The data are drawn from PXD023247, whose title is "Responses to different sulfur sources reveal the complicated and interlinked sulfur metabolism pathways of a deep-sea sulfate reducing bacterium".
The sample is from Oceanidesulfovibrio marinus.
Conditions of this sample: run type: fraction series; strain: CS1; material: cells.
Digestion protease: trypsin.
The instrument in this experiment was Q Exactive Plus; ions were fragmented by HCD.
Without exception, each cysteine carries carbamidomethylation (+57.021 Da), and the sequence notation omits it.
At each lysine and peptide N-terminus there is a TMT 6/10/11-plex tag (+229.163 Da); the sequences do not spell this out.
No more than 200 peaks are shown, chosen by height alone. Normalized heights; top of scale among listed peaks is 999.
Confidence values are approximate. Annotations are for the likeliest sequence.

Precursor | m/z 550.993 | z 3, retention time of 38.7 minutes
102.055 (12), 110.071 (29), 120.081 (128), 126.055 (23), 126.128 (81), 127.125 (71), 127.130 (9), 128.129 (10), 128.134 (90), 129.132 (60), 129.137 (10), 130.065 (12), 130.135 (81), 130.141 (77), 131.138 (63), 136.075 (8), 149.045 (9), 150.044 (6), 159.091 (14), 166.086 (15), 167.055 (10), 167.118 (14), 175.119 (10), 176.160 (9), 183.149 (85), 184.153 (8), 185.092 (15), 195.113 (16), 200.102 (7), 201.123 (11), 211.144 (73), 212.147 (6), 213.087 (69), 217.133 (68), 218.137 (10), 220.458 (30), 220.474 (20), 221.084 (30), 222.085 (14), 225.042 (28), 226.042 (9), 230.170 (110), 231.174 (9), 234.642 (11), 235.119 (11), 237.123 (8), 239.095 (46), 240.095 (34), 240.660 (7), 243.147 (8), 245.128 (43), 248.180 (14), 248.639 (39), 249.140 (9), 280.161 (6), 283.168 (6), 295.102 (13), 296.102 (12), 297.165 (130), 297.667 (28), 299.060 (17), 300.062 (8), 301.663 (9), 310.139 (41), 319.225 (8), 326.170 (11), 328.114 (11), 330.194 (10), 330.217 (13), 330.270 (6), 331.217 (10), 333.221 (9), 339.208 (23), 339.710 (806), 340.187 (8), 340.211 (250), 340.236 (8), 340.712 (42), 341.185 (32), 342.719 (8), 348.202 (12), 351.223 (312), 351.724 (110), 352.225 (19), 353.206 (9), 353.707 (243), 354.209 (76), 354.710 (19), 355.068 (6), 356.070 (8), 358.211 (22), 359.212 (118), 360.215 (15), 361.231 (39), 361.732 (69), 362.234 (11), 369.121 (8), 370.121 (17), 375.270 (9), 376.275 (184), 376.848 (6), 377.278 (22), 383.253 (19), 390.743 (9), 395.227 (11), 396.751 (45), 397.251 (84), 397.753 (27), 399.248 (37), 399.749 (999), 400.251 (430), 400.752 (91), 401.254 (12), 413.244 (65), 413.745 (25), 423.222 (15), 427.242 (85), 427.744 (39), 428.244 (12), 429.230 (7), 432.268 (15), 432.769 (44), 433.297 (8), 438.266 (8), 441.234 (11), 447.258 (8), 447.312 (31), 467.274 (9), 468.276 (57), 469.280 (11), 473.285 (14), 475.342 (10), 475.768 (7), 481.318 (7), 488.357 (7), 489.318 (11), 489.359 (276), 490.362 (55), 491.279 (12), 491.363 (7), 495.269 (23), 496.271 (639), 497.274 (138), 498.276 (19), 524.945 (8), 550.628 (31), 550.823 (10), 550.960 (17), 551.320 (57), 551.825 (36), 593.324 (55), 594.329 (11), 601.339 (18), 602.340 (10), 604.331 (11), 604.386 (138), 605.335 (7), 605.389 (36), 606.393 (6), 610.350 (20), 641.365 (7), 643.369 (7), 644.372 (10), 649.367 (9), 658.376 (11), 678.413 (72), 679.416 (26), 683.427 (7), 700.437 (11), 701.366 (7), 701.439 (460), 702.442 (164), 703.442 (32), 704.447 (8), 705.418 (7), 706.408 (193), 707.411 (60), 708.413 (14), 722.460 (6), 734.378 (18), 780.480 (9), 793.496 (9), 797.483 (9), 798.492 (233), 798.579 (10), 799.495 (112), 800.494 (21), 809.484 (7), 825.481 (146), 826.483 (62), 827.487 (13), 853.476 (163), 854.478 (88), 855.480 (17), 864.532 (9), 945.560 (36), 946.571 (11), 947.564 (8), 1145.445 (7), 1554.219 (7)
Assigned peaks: 376.275 = y1 +K, 489.359 = y2 +L, 604.386 = y3 +D, 701.439 = y4 +P, 351.223 = y4(2+), 798.492 = y5 +P, 399.749 = y5(2+), 945.560 = y6 +F, 473.285 = y6(2+), 359.212 = b1 +E, 496.271 = b2 +H, 248.639 = b2(2+), 593.324 = b3 +P, 297.165 = b3(2+), 706.408 = b4 +L, 353.707 = b4(2+), 853.476 = b5 +F, 427.242 = b5(2+), 475.768 = b6(2+) +P, 683.427 = y4-18, 780.480 = y5-18, 390.743 = y5-18(2+), 468.276 = a2, 678.413 = a4, 825.481 = a5, 167.118 = int(PP-28), 183.149 = int(PL-28), 185.092 = int(PD-28), 195.113 = int(PP), 211.144 = int(PL), 213.087 = int(PD), 217.133 = int(FP-28), 235.119 = int(HP), 245.128 = int(FP), 310.139 = int(PPD), 326.170 = int(PDL), 348.202 = int(HPL), 358.211 = int(PLF), 423.222 = int(PPDL), 495.269 = int(HPLF), 102.055 = E immonium, 110.071 = H immonium, 120.081 = F immonium, 230.170 = tag ion, 126.128 = reporter, 127.125 = reporter, 127.130 = reporter, 128.129 = reporter, 128.134 = reporter, 129.132 = reporter, 129.137 = reporter, 130.135 = reporter, 130.141 = reporter, 131.138 = reporter, 184.153 = int(PL-28) iso1, 212.147 = int(PL) iso1, 218.137 = int(FP-28) iso1, 231.174 = tag ion iso1, 249.140 = b2(2+) iso1, 297.667 = b3(2+) iso1, 351.724 = y4(2+) iso1, 352.225 = y4(2+) iso2, 354.209 = b4(2+) iso1, 354.710 = b4(2+) iso2, 360.215 = b1 iso1, 377.278 = y1 iso1, 400.251 = y5(2+) iso1, 400.752 = y5(2+) iso2, 401.254 = y5(2+) iso3, 427.744 = b5(2+) iso1, 428.244 = b5(2+) iso2, 469.280 = a2 iso1, 490.362 = y2 iso1, 491.363 = y2 iso2, 497.274 = b2 iso1, 498.276 = b2 iso2, 594.329 = b3 iso1, 605.389 = y3 iso1, 606.393 = y3 iso2, 679.416 = a4 iso1, 702.442 = y4 iso1, 703.442 = y4 iso2, 704.447 = y4 iso3, 707.411 = b4 iso1, 708.413 = b4 iso2, 799.495 = y5 iso1, 800.494 = y5 iso2, 826.483 = a5 iso1, 827.487 = a5 iso2, 854.478 = b5 iso1, 855.480 = b5 iso2, 946.571 = y6 iso1
Best match: EHPLFPPDLK
How sure: 0.99
Modifications: only the fixed ones
Calculated mass: 1649.9547 Da
Explained intensity: 74%
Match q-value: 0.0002
Observed mass: 1649.957 Da
Order not shown by the fragments: none